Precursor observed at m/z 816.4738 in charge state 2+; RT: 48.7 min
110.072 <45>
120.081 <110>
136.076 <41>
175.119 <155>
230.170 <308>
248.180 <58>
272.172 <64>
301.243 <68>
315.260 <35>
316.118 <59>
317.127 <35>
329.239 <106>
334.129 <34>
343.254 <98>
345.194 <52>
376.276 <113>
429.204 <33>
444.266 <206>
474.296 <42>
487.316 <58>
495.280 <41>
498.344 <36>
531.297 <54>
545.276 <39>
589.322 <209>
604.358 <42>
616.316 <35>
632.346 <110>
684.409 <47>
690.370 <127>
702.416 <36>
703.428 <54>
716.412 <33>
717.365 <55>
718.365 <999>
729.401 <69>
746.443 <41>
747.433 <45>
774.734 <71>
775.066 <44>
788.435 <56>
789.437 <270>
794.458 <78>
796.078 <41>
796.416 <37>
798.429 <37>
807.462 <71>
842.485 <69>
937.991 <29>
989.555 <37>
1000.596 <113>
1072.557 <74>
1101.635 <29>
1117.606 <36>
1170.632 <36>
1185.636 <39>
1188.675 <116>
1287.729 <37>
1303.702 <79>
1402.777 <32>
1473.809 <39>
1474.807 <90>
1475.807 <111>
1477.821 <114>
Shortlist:
  [TMT6plex]-VDSTPLFQVALGR (firm)
Modified residues: a TMT 6/10/11-plex tag on the N-terminus; Calculated mass: 1630.9245 Da; Error: +5.2 ppm; Intensity explained: 32%; Observed mass: 1630.933 Da
Ion assignments: 175.119 y1 | 1000.596 y9 | 1101.635 y10 | 1188.675 y11 | 1303.702 y12 | 329.239 b1 | 444.266 b2 | 531.297 b3 | 632.346 b4 | 729.401 b5 | 842.485 b6 | 989.555 b7 | 1117.606 b8 | 1287.729 b10 | 301.243 a1 | 807.462 precursor-H2O 2+ | 120.081 imm. F | 230.170 intact tag

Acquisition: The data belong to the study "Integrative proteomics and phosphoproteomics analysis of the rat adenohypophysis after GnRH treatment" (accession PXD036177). Origin (species): Rattus norvegicus. Sample details: material: adenohypophysis; multiplexed conditions: negative control and GnRH (gonadorelin) treated. The digesting enzyme was trypsin. Spectra from Q Exactive HF, fragmentation method HCD.